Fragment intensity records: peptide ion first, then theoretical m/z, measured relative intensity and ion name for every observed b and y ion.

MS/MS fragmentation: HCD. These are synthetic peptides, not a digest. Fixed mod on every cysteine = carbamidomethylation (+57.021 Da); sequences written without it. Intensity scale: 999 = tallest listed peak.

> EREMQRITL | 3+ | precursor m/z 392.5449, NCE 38
132.102	579	y1+
233.150	180	y2+
286.151	340	b2+
381.221	20	y6++
415.194	430	b3+
415.701	999	b6++
472.243	70	b7++
502.335	210	y4+
546.234	280	b4+
630.393	150	y5+
674.293	310	b5+

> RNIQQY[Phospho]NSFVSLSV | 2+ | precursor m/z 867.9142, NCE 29
205.118	869	y2+
318.202	90	y3+
384.235	180	b3+
405.234	80	y4+
499.216	170	b7++
512.294	360	b4+
542.732	999	b8++
616.266	410	b9++
640.353	280	b5+
665.801	340	b10++
709.317	360	b11++
809.375	100	b13++
883.382	230	b6+
997.425	370	b7+
1084.457	699	b8+
1231.526	699	b9+
1330.594	959	b10+
1417.626	80	b11+

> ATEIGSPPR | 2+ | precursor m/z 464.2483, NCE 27
173.092	150	b2+
175.119	20	y1+
272.172	20	y2+
302.135	240	b3+
313.685	10	y6++
369.224	290	y3+
378.206	10	y7++
415.219	40	b4+
428.730	10	y8++
456.257	150	y4+
513.278	999	y5+
626.362	390	y6+
755.405	220	y7+

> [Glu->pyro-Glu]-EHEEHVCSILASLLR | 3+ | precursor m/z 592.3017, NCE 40
175.119	400	y1+
249.098	340	b2+
288.203	90	y2+
322.625	220	b5++
372.159	140	b6++
378.141	240	b3+
401.287	80	y3+
452.174	210	b7++
488.319	470	y4+
495.690	100	b8++
507.183	360	b4+
559.356	999	y5+
634.861	10	y11++
644.242	769	b5+
672.440	909	y6+
743.311	260	b6+
785.524	150	y7+
903.341	110	b7+
990.373	100	b8+
1032.587	190	y9+
1103.458	20	b9+
1131.655	40	y10+

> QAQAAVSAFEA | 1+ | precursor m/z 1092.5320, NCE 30
200.103	100	b2+
328.162	639	b3+
366.166	90	y3+
399.199	929	b4+
470.236	999	b5+
569.304	599	b6+
656.336	280	b7+
727.373	110	b8+
874.442	90	b9+
1003.484	120	b10+

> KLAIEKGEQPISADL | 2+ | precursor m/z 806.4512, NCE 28
132.102	60	y1+
242.186	170	b2+
247.129	460	y2+
313.223	140	b3+
318.166	60	y3+
405.198	210	y4+
426.307	270	b4+
499.287	90	b9++
518.282	30	y5+
547.814	300	b10++
555.350	190	b5+
604.356	739	b11++
615.335	689	y6+
647.872	350	b12++
683.390	340	b13++
740.466	30	b7+
740.904	999	b14++
742.404	10	y14++
743.393	60	y7+
869.509	150	b8+
929.457	20	y9+
997.568	589	b9+
1057.552	60	y10+
1094.620	30	b10+
1186.595	80	y11+
1207.704	210	b11+
1294.737	20	b12+
1299.679	30	y12+
1370.716	40	y13+

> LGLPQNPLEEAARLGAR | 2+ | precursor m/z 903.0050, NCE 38
171.113	85	b2+
175.119	305	y1+
246.156	17	y2+
284.197	68	b3+
303.178	85	y3+
416.262	135	y4+
422.243	51	y8++
509.308	68	b5+
591.833	305	y11++
623.351	51	b6+
648.855	135	y12++
712.884	51	y13++
714.437	85	y7+
761.410	999	y14++
817.952	102	y15++
843.480	102	y8+
846.463	102	y16++
972.522	51	y9+
1085.606	17	y10+
1182.659	220	y11+
1296.702	34	y12+
1389.749	34	b13+
1521.813	34	y14+